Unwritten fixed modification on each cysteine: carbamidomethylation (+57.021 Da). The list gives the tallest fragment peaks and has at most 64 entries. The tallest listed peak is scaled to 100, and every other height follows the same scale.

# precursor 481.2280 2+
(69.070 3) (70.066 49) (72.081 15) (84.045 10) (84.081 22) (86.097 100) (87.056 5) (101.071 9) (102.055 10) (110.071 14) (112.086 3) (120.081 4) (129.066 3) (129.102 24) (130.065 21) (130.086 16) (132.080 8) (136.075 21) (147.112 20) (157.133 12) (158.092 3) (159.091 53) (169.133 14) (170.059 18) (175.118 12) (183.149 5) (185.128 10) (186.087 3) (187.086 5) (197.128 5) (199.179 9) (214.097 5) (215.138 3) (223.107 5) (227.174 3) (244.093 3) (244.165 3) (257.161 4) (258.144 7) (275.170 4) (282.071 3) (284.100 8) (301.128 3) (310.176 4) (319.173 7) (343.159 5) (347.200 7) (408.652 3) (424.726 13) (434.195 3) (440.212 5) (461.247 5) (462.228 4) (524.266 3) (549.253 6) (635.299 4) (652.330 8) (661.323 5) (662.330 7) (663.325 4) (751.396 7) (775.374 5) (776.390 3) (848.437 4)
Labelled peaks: 147.112: y1 +K; 275.170: y2 +Q; 461.247: y3 +W; 661.323: y5 +AE; 775.374: y6 +N; 301.128: b2 +WN; 129.102: y1-H2O; 130.086: y1-NH3; 257.161: y2-H2O; 258.144: y2-NH3; 284.100: b2-NH3; 84.045: imm. E-H2O; 84.081: imm. K-NH3; 87.056: imm. N; 101.071: imm. Q; 102.055: imm. E; 159.091: imm. W
Possible sequences:
1. WNAEWQK (0.99)
Mods: none
Error: -4.1 ppm
Share of listed intensity explained: 31%
Bond coverage: 5 of 6
Taxon: Nitrospira moscoviensis
Neutral mass: 960.441 Da

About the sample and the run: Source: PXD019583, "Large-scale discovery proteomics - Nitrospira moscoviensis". The biological material was derived from Nitrospira moscoviensis. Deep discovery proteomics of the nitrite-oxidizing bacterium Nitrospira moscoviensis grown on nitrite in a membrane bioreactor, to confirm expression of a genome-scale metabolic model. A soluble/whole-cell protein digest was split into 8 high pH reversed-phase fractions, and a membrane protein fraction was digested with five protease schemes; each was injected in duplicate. Conditions of this sample: run type: fraction series; strain: M-1; genome: NZ_CP011801.1; material: cells; medium: NOB mineral salts medium with nitrite; setting: membrane bioreactor, steady state; extract: soluble protein fraction, high pH reversed-phase fractionated; fraction: high pH fraction 3. Enzymatic digestion was performed using trypsin. The instrument was Q Exactive.